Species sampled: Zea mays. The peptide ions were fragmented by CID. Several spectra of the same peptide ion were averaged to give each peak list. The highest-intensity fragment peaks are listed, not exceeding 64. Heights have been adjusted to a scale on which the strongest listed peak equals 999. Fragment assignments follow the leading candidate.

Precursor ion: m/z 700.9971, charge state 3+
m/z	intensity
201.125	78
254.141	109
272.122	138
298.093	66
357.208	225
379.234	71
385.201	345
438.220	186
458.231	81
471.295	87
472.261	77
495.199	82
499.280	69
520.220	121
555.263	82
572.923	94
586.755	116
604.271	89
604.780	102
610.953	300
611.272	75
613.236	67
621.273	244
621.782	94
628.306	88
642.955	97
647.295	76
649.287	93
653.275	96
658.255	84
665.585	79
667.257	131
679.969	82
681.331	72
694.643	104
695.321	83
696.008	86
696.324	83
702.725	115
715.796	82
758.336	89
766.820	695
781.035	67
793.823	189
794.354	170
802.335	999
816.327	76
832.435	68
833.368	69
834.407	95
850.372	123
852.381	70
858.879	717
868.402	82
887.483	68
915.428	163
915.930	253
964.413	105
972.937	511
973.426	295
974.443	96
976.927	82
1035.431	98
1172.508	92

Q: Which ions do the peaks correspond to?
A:
m/z 201.13: SL internal
m/z 272.12: b3
m/z 298.09: C[Carbamidomethyl]H internal
m/z 357.21: a4
m/z 385.20: b4
m/z 520.22: y4
m/z 586.76: y9²⁺
m/z 621.27: y5
m/z 658.26: y10-NH3²⁺
m/z 695.32: prec-NH3³⁺
m/z 758.34: y6
m/z 766.82: y12²⁺
m/z 793.82: y13-NH3²⁺
m/z 802.34: y13²⁺
m/z 850.37: y14-NH3²⁺
m/z 858.88: y14²⁺
m/z 915.43: y15²⁺
m/z 915.93: y15²⁺ 13C
m/z 964.41: y16-NH3²⁺
m/z 972.94: y16²⁺
m/z 973.43: y16²⁺ 13C
m/z 1035.43: y8
m/z 1172.51: y9

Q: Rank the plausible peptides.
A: GVDLIASLC[Carbamidomethyl]HNYHTSEER (firm, 99%)

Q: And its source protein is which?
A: Retinoblastoma-related protein 1 (RBR1, Q9LKX9), residues 120 to 137.

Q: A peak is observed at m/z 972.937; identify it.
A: The signal at m/z 972.937 corresponds to y16²⁺, namely the last 16 residues (DLIASLCHNYHTSEER), charge 2+.

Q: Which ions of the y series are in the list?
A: y4, y5, y6, y8, y9, y12, y13, y14, y15 and y16.